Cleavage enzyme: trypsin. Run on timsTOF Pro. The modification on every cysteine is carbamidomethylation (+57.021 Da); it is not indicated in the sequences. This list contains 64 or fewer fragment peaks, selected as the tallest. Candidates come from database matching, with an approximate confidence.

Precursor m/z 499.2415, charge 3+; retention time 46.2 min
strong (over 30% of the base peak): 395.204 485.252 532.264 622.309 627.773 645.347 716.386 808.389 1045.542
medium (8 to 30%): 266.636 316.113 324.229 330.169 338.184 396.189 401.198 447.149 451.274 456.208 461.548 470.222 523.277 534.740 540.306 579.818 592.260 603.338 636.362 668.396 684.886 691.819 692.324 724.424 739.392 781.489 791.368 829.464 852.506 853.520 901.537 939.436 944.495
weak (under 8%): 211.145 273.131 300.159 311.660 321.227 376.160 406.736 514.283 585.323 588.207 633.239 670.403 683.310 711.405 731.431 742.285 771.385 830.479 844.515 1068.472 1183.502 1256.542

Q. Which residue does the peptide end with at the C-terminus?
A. Arginine, i.e. R.

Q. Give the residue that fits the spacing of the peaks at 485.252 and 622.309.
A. That is a gap of 137.057, so it matches histidine (H) (residue mass 137.059).

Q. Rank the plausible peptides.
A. IKADEMWHFYR (confident)

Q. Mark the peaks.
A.
311.66  y4 2+
316.11  int(ADE)
338.18  y2
396.19  y5-NH3 2+
461.55  y10 3+
470.22  y6 2+
485.25  y3
534.74  y7 2+
592.26  y8 2+
622.31  y4
627.77  y9 2+
683.31  y10-NH3 2+
691.82  y10 2+
692.32  y10 2+ iso1
791.37  y5-NH3
808.39  y5
939.44  y6
1068.47  y7
1183.50  y8
Likely co-fragmented peptide: KPLITDLALHYGR (3+), giving y3 395.20, y4 532.26, y5 645.35, b6 668.40, y6 716.39, b7 781.49, y8 944.50, y9 1045.54